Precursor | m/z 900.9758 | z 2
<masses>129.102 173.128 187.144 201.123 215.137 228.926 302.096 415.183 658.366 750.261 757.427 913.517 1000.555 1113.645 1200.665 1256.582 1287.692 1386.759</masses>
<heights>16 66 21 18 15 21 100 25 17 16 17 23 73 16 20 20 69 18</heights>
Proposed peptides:
  DGEIVSSLSGVVQQLNR [99%]
Mods: none; Mass error: -0.4 ppm; Matched intensity: 81%; Backbone bonds with an ion: 9 of 16; Source protein: Exosome complex component RRP4 homolog (exos-2, Q95XD0); Position in protein: 55-71; Protein's organism: Caenorhabditis elegans; Neutral mass: 1799.937 Da
Peak labels:
658.37: y5
757.43: y6
913.52: y8
1000.56: y9
1113.65: y10
1200.67: y11
1287.69: y12
1386.76: y13
302.10: b3
415.18: b4
173.13: internal-SL-CO
201.12: internal-SL

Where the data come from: Origin (species): Caenorhabditis elegans. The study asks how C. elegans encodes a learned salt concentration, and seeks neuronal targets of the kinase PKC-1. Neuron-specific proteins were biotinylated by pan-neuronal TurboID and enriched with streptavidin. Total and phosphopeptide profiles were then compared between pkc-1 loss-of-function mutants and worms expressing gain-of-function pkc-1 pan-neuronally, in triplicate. Young adult worms sonicated in PTS buffer; biotinylated proteins enriched on streptavidin agarose; reduced, alkylated, trypsin digested, detergent removed, C18 desalted. Conditions of this sample: material: whole animals, neuronal proteins labelled by TurboID; genotype: pkc-1(nj3) loss of function; pan-neuronal TurboID; time: young adult; extract: streptavidin-enriched proteins, total peptides. Digestion protease: trypsin. Fragment spectra were generated by HCD and measured on Q Exactive HF.